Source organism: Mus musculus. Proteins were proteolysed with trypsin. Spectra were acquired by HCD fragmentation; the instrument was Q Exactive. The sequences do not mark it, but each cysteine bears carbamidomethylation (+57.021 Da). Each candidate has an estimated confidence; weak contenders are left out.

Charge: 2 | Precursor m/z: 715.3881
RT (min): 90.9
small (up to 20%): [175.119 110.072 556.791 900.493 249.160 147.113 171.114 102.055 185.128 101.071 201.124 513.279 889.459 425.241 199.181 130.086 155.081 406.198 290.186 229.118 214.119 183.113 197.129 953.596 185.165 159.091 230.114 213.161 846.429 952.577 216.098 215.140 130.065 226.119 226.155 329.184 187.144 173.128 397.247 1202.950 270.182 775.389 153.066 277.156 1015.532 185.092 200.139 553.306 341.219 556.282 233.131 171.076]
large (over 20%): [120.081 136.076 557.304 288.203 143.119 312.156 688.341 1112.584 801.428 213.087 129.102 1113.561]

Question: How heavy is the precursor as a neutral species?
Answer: The neutral mass is 1428.762 Da, from (m/z − 1.00728) × 2.

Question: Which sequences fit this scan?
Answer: LGFPDVIMPGDIR (0.99)

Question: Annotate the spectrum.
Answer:
| m/z | ion |
|---|---|
| 120.08 | F immonium |
| 557.30 | y5+ |
| 288.20 | y2+ |
| 143.12 | a2+ |
| 312.16 | internal PDV |
| 688.34 | y6+ |
| 1112.58 | y10+ |
| 801.43 | y7+ |
| 213.09 | internal PD |
| 175.12 | y1+ |
| 556.79 | y10++ |
| 900.49 | y8+ |
| 171.11 | b2+ |
| 201.12 | internal DI-CO |
| 425.24 | internal PDVI |
| 155.08 | internal PG |
| 290.19 | a3+ |
| 229.12 | internal DI |
| 185.17 | internal VI-CO |
| 213.16 | internal VI |
| 1015.53 | y9+ |
| 185.09 | internal PD-CO |
| 556.28 | internal PDVIM |

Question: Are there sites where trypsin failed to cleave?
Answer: Missed cleavages: none.

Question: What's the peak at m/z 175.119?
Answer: m/z 175.119 = y1+; the last residue (R), charge 1+.